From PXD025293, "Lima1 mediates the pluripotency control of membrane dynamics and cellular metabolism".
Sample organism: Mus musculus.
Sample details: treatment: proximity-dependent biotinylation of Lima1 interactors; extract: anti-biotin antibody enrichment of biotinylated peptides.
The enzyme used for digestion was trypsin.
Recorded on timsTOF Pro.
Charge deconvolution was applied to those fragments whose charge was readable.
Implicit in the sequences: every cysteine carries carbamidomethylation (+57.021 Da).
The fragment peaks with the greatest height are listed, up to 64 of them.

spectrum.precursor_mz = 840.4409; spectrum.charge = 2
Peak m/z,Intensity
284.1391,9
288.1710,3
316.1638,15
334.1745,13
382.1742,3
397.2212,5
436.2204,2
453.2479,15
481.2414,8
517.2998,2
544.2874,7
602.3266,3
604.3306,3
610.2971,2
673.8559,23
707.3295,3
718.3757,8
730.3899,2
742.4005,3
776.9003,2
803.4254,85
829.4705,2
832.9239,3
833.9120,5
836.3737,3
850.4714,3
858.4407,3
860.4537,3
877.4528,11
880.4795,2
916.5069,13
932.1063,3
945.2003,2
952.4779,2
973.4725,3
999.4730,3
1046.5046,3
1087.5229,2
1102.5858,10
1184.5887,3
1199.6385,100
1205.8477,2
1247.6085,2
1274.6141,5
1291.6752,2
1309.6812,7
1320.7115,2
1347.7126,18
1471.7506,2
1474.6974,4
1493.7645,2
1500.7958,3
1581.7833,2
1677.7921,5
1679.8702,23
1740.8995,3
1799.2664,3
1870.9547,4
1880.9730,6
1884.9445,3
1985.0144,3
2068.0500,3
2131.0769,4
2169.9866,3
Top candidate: FSVFPWLPLTTTDR
Reliability: high, 90%
Calculated mass: 1678.8719 Da
Precursor error: -2.8 ppm
Backbone bonds with an ion: 5 of 13
Protein: Rotatin (Rttn, Q8R4Y8)
Location: 172-185
Measured neutral mass: 1678.867 Da
Annotation: 1199.6385: y10 | 803.4254: y7 | 673.8559: y11²⁺ | 1679.8702: parent | 453.2479: a4 | 316.1638: b3-H2O | 916.5069: y8 | 334.1745: b3 | 877.4528: b7 | 1102.5858: y9 | 284.1391: int. PW | 481.2414: b4 | 544.2874: int. FPWL | 397.2212: int. PWL